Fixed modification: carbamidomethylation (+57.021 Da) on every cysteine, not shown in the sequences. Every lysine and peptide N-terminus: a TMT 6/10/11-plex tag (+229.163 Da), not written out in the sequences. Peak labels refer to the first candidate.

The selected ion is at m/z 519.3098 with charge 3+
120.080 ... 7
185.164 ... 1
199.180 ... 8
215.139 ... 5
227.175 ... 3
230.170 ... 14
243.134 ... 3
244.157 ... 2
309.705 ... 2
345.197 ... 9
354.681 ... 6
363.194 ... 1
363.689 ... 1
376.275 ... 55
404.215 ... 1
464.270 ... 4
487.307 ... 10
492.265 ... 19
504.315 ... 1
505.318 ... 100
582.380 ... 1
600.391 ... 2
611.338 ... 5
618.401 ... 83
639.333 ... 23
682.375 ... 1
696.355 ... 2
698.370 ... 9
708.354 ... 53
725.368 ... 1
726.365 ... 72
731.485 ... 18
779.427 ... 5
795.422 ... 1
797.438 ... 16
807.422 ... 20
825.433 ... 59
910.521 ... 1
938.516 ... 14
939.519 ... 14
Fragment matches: y1 +K at 376.275, y2 +E at 505.318, y3 +L at 618.401, y3^2 at 309.705, y4 +I at 731.485, b1 +D at 345.197, b2 +F at 492.265, b3 +F at 639.333, b4 +S at 726.365, b5 +V at 825.433, b6 +I at 938.516, y2-18 at 487.307, y2-18^2 at 244.157, y3-18 at 600.391, b4-18 at 708.354, b5-18 at 807.422, a2 at 464.270, a3 at 611.338, a4 at 698.370, a5 at 797.438, a6 at 910.521, int. IL-28 at 199.180, int. LE-28 at 215.139, int. IL at 227.175, int. LE at 243.134, immonium F at 120.080, intact tag at 230.170, b6 13C at 939.519
ID: DFFSVILEK (almost certain)
PTMs: only the fixed ones
Theoretical neutral mass: 1554.9063 Da
Mass error: +0.8 ppm
Intensity explained: 96%
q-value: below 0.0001
Neutral mass: 1554.908 Da
Residues whose order the peaks leave open: none

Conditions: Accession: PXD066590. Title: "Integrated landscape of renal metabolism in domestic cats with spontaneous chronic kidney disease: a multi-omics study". Organism of origin: Felis catus. Experimental condition: material: kidney cortex. The digesting enzyme was trypsin. Note that the instrument was Orbitrap Fusion Lumos.